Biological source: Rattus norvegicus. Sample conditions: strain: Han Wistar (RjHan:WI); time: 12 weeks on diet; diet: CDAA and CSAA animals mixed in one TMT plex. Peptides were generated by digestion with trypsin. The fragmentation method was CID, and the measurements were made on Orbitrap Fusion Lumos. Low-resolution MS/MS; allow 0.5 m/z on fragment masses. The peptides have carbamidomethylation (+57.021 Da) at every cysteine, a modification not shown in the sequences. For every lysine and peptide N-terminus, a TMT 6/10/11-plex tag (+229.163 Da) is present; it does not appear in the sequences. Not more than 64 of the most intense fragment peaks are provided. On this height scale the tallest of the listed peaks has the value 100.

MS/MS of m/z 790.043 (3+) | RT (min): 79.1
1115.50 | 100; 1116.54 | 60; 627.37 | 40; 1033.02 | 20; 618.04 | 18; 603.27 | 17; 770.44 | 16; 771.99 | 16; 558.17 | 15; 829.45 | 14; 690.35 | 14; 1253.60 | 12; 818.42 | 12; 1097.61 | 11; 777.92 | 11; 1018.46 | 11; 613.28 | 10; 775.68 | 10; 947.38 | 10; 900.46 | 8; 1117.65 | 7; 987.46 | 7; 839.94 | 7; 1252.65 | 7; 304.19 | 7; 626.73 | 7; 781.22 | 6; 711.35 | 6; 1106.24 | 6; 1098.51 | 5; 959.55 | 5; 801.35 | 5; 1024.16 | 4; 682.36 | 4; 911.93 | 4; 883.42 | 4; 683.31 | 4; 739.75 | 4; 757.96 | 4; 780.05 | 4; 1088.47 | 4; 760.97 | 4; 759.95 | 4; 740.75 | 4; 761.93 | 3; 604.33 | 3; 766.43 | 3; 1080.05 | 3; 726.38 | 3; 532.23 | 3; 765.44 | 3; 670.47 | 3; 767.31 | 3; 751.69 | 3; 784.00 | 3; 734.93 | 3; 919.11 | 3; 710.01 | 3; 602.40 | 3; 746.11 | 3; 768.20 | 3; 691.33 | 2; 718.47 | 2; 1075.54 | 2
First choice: SSQAPEASEHPAEQGSLEER
Estimated probability: 99%
Not ruled out: -
PTMs: only the fixed ones | Theoretical neutral mass: 2367.1142 Da | Matched intensity: 55% | Backbone bonds with an ion: 14 of 19 | Source protein: SPG11 vesicle trafficking associated, spatacsin (Spg11, A0A0G2JZP7) | Protein positions: 1774-1793 | Specificity: one end was not made by the enzyme | Stretches of unproven order: S1-Q3, P5-E6, G15-S16, L17-E18
Ion assignments: {"y(10)": 1115.50, "b(18)++": 1033.02, "b(4)": 603.27, "y(14)++": 770.44, "y(10)++": 558.17, "b(6)": 829.45, "y(6)": 690.35, "b(10)": 1253.60, "y(7)": 818.42, "b(19)++": 1097.61, "y(9)": 1018.46, "y(17)+++": 613.28, "b(13)++": 775.68, "y(8)": 947.38, "b(7)": 900.46, "b(8)": 987.46, "b(14)++": 839.94, "y(11)": 1252.65, "y(2)": 304.19, "b(12)++": 711.35, "b(16)++": 911.93, "b(4) M+1": 604.33, "b(3)": 532.23, "y(13)++": 734.93, "y(17)++": 919.11}